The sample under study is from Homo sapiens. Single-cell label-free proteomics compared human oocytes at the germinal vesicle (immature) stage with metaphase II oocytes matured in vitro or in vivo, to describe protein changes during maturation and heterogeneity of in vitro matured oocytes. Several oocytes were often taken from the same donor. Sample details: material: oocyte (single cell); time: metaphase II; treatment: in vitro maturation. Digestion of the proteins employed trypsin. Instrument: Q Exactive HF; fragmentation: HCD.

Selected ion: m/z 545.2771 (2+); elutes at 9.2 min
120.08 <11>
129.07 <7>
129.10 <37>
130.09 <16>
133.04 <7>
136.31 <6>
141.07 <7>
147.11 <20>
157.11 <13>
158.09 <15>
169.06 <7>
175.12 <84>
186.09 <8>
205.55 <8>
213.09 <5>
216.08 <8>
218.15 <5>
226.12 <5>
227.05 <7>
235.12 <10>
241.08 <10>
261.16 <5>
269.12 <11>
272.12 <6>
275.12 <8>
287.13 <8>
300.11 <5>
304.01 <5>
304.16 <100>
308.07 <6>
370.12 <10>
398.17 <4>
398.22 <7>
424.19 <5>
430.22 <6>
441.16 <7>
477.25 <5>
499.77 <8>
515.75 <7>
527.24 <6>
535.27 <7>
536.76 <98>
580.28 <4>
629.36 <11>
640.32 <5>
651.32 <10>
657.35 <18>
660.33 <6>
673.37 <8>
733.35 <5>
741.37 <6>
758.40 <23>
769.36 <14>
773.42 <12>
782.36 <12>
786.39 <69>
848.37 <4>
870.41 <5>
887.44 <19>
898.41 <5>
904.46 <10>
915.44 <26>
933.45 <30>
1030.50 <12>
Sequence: RC[+57.0215]LNLEER
Conf.: 0.99
PTMs: carbamidomethylation on C2
Formula: C43H76N16O15S
Mass error: -0.0 ppm
Bond coverage: 6 of 7
Observed mass: 1088.540 Da
Order not fixed by the main ion series: N4-L5
Annotated peaks: 175.12 y1, 304.16 y2, 660.33 y5, 773.42 y6, 933.45 y7, 430.22 b3, 657.35 b5, 786.39 b6, 915.44 b7, 157.11 y1-H2O, 158.09 y1-NH3, 287.13 y2-NH3, 300.11 b2-NH3, 527.24 b4-NH3, 640.32 b5-NH3, 769.36 b6-NH3, 898.41 b7-NH3, 629.36 a5, 758.40 a6, 887.44 a7, 536.76 p-NH3^2, 133.04 imm C(cam)